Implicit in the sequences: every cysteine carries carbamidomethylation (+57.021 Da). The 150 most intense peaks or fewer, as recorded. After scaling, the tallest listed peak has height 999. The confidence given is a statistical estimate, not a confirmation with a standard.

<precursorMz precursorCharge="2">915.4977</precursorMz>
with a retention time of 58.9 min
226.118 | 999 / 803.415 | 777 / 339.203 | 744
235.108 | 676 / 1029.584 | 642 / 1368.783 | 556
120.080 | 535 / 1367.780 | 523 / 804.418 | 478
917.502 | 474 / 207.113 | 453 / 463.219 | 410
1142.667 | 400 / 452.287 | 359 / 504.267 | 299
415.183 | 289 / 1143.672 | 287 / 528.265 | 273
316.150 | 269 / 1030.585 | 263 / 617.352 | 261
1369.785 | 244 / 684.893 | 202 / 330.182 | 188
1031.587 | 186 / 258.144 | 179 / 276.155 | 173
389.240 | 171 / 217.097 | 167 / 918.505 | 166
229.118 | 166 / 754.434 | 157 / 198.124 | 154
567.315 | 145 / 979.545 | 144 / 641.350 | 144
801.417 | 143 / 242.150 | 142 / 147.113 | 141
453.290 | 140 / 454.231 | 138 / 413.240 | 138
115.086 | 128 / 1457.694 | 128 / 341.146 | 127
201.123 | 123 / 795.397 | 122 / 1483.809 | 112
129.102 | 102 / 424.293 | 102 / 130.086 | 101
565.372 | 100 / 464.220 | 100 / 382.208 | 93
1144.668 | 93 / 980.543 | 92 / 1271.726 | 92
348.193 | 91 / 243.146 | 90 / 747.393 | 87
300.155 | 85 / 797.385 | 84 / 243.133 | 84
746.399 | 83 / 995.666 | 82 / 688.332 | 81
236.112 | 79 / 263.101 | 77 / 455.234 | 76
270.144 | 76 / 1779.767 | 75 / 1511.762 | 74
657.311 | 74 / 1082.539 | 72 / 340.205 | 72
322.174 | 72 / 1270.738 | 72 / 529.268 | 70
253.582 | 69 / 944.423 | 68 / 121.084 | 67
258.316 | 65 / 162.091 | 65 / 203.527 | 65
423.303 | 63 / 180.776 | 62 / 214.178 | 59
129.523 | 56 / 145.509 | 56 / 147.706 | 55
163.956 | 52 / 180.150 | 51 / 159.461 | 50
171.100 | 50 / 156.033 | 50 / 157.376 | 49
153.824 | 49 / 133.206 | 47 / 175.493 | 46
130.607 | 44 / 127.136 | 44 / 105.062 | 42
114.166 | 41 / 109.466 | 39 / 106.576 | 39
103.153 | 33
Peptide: FSLDPQLIIGEIDIEK
Certainty: firm
Other candidates: none in contention
Modifications: none
Monoisotopic mass: 1828.9822 Da
Precursor mass error: -0.8 ppm
Matched peaks: 120.080 (imm. F) | 121.084 (imm. F 13C) | 129.102 (y1-H2O) | 130.086 (y1-NH3) | 147.113 (y1) | 198.124 (int(PQ-CO)) | 201.123 (int(SL)) | 207.113 (a2) | 217.097 (b2-H2O) | 226.118 (int(PQ)) | 229.118 (int(LD)) | 235.108 (b2) | 236.112 (b2 13C) | 242.150 (int(QL)) | 243.133 (int(EI)) | 258.144 (y2-H2O) | 276.155 (y2) | 300.155 (int(IGE)) | 316.150 (int(SLD)) | 330.182 (b3-H2O) | 339.203 (int(PQL)) | 340.205 (int(PQL) 13C) | 341.146 (int(DPQ)) | 348.193 (b3) | 389.240 (y3) | 413.240 (int(IIGE)) | 415.183 (int(GEID)) | 452.287 (int(PQLI)) | 453.290 (int(PQLI) 13C) | 454.231 (int(LDPQ)) | 455.234 (int(LDPQ) 13C) | 463.219 (b4) | 464.220 (b4 13C) | 504.267 (y4) | 565.372 (int(PQLII)) | 617.352 (y5) | 688.332 (b6) | 746.399 (y6) | 801.417 (b7) | 803.415 (y7) | 804.418 (y7 13C) | 1029.584 (y9) | 1030.585 (y9 13C) | 1031.587 (y9 13C2) | 1142.667 (y10) | 1143.672 (y10 13C) | 1144.668 (y10 13C2) | 1270.738 (y11) | 1367.780 (y12) | 1368.783 (y12 13C) | 1369.785 (y12 13C2)

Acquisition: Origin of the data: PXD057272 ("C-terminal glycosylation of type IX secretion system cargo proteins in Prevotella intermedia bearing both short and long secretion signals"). Species: Prevotella intermedia ATCC 25611 = DSM 20706. Sample conditions: strain: ATCC 25611; medium: brain-heart infusion and tryptic soy broth with hemin, vitamin K and cysteine; time: 24 h growth. Digestion enzyme: trypsin. Instrument | Orbitrap Fusion Lumos.